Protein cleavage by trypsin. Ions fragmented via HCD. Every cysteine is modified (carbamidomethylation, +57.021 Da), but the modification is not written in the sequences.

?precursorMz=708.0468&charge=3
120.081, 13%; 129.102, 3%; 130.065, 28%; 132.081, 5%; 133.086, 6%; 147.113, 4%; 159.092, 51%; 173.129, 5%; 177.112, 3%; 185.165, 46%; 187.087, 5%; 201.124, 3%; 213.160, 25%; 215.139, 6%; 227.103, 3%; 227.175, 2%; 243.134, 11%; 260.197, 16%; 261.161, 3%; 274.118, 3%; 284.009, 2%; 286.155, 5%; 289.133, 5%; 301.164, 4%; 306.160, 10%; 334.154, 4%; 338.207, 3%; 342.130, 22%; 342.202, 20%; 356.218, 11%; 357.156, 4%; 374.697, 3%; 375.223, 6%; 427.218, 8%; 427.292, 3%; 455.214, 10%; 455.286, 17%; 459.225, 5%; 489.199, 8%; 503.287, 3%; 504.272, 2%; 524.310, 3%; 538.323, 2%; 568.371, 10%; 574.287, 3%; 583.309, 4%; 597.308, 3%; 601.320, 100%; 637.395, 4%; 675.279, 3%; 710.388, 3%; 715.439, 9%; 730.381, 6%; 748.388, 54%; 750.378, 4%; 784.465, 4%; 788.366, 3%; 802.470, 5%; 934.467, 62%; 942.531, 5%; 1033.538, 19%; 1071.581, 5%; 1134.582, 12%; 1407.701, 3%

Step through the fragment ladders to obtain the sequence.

For the precursor at m/z 708.0468 in charge state 3+, the neutral mass is 2121.119 Da.

y ladder as read from the C-terminus, with water plus a proton (19.018) as the base:
y1 147.113: +128.095 = K
y2 260.197: +113.084 = L/I
y3 375.223: +115.026 = D
y5 601.320: +226.097 = a gap, perhaps E + P
y6 748.388: +147.068 = F
y7 934.467: +186.079 = W
y8 1033.538: +99.071 = V
y9 1134.582: +101.044 = T
y11 1407.701: +273.119 = a gap, perhaps C(+57.02) + L/I, or S + W
Going from the last y ion to the whole peptide (MH+): 714.42 = residues not identified by this step

We read the b series from the N-terminus, starting from a proton (1.007):
b2 213.160: +212.153 = a gap, perhaps L/I + V
b3 342.202: +129.042 = E
b4 455.286: +113.084 = L/I
b5 568.371: +113.085 = L/I
b6 715.439: +147.068 = F
b7 802.470: +87.031 = S

Across the two ladders, b 802.470 to the complement of y 1134.582: 186.08 = W

Combined: <gap 212.153>ELLFSWTVWF<gap 226.097>DLK. These steps give only the mass of each gap. Read L as L or I.

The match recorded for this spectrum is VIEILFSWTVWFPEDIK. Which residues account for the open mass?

212.153: VI, 212.152 by calculation
226.097: PE, 226.095 by calculation
Total: 2121.119 Da calculated, 2121.119 Da from the precursor.

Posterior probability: 99%
Fragment matches: {"immonium F": 120.081, "y1-H2O": 129.102, "y1": 147.113, "immonium W": 159.092, "TV-CO internal": 173.129, "a2": 185.165, "TV internal": 201.124, "b2": 213.160, "IE-CO internal": 215.139, "PE internal": 227.103, "IL internal": 227.175, "IE internal": 243.134, "y2": 260.197, "LF internal": 261.161, "SW internal": 274.118, "VW internal": 286.155, "y5 2+": 301.164, "WF-CO internal": 306.160, "WF internal": 334.154, "IEI-H2O internal": 338.207, "PED internal": 342.130, "b3": 342.202, "IEI internal": 356.218, "y6 2+": 374.697, "y3": 375.223, "a4": 427.292, "PEDI internal": 455.214, "b4": 455.286, "y7-NH3 2+": 459.225, "FPED internal": 489.199, "EILF internal": 503.287, "b5": 568.371, "y5-H2O": 583.309, "y5": 601.320, "b6": 715.439, "y6-H2O": 730.381, "y6": 748.388, "b7-H2O": 784.465, "b7": 802.470, "y7": 934.467, "y8": 1033.538, "b9-H2O": 1071.581, "y9": 1134.582, "y11": 1407.701}